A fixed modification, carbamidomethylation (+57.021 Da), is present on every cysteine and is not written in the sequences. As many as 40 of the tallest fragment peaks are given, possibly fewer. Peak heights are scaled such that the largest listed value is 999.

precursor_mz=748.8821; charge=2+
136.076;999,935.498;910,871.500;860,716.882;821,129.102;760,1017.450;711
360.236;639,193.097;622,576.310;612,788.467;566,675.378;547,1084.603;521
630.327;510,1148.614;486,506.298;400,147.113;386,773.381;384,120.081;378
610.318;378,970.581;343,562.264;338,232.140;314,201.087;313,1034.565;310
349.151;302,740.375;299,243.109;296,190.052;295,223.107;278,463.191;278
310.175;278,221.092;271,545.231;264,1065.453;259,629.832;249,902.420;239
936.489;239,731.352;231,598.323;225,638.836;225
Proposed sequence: GYQNVM[Oxidation]LVTDKGR
ID confidence: confident, 99%
PTMs: oxidation on M6
Cleavages seen: 9 of 12
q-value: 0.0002
Protein: Ferroptosis suppressor protein 1 (AIFM2, A0A2B4SVL3)
Precursor neutral mass: 1495.750 Da
Residues whose order the peaks leave open: G1-Y2, T9-D10, G12-R13
Fragment annotation: 136.076 [imm Y], 193.097 [a2], 221.092 [b2], 232.140 [y2], 243.109 [internal QN], 349.151 [b3], 360.236 [y3], 463.191 [b4], 545.231 [b5-NH3], 562.264 [b5], 576.310 [y5], 629.832 [y11-H2O^2+], 630.327 [y11-NH3^2+], 638.836 [y11^2+], 675.378 [y6], 716.882 [precursor-CH4SO^2+], 788.467 [y7], 871.500 [y8-CH4SO], 935.498 [y8], 1034.565 [y9], 1148.614 [y10]

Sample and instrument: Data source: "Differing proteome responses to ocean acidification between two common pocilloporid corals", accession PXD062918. Species of origin: Stylophora pistillata. Experimental condition: material: whole body tissue; treatment: seawater pCO2 ~940 ppm; time: 62 days; medium: seawater at 28 C; method: Q Exactive HF, label-free. The peptides come from proteins digested with trypsin. The fragments were produced by HCD.